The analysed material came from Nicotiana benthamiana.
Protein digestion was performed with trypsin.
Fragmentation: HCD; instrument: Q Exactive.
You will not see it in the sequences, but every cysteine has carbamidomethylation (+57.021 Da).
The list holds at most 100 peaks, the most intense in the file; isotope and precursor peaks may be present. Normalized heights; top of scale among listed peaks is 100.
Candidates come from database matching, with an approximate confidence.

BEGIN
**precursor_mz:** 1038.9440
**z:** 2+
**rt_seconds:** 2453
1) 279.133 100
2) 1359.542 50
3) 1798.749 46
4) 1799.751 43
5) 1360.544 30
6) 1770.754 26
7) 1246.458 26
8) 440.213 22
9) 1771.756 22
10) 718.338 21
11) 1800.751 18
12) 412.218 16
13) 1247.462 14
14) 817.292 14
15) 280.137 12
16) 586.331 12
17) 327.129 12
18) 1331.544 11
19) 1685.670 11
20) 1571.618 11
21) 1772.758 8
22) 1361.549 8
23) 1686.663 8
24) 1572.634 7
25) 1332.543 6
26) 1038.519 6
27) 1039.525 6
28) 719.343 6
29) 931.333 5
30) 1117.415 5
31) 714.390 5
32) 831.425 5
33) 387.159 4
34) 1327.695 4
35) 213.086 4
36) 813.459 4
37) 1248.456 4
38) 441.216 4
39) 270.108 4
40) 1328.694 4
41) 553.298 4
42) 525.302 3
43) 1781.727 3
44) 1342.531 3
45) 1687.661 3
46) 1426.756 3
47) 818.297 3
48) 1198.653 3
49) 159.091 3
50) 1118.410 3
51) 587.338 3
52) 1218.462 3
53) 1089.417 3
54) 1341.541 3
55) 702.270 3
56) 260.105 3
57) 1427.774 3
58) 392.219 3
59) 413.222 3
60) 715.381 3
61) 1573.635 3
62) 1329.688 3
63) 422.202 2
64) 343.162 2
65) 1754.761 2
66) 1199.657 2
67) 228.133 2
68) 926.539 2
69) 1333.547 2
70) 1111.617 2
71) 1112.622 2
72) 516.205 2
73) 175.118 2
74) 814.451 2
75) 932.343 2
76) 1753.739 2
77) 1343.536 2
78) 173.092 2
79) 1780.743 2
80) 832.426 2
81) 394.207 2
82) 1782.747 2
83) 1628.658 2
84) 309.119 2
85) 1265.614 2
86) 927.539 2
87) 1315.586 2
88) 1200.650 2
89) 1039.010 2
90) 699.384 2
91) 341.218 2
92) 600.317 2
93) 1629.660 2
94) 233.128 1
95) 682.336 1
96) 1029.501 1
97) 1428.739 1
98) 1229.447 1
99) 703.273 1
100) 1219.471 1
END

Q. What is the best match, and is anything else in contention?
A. RDDEGEDNWELPDGGLPY
Match confidence: 0.99

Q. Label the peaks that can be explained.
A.
159.091	imm(W)
213.086	int PD
228.133	int GGL
270.108	int PDG
279.133	y2
280.137	y2 isotope
327.129	int PDGG
343.162	int DGGL
387.159	b3
392.219	y3
440.213	int PDGGL
441.216	int PDGGL isotope
516.205	b4
702.270	b6
703.273	b6 isotope
718.338	y7
719.343	y7 isotope
817.292	b7
818.297	b7 isotope
831.425	y8
832.426	y8 isotope
931.333	b8
932.343	b8 isotope
1089.417	a9
1117.415	b9
1118.410	b9 isotope
1218.462	a10
1219.471	a10 isotope
1229.447	b10-NH3
1246.458	b10
1247.462	b10 isotope
1248.456	b10 2nd isotope
1331.544	a11
1332.543	a11 isotope
1333.547	a11 2nd isotope
1341.541	b11-H2O
1342.531	b11-NH3
1343.536	b11-NH3 isotope
1359.542	b11
1360.544	b11 isotope
1361.549	b11 2nd isotope
1571.618	b13
1572.634	b13 isotope
1573.635	b13 2nd isotope
1628.658	b14
1629.660	b14 isotope
1685.670	b15
1686.663	b15 isotope
1687.661	b15 2nd isotope
1770.754	a16
1771.756	a16 isotope
1772.758	a16 2nd isotope
1780.743	b16-H2O
1781.727	b16-NH3
1798.749	b16
1799.751	b16 isotope
1800.751	b16 2nd isotope

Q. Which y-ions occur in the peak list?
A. y2, y3, y7 and y8.

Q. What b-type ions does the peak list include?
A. b3, b4, b6, b7, b8, b9, b10, b11, b13, b14, b15 and b16.

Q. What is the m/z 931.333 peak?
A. That's b8 at m/z 931.333, in other words the first 8 residues (RDDEGEDN), charge 1+.

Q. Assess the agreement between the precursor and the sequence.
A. By calculation the m/z is 1038.9427, which means an error of +1.3 ppm.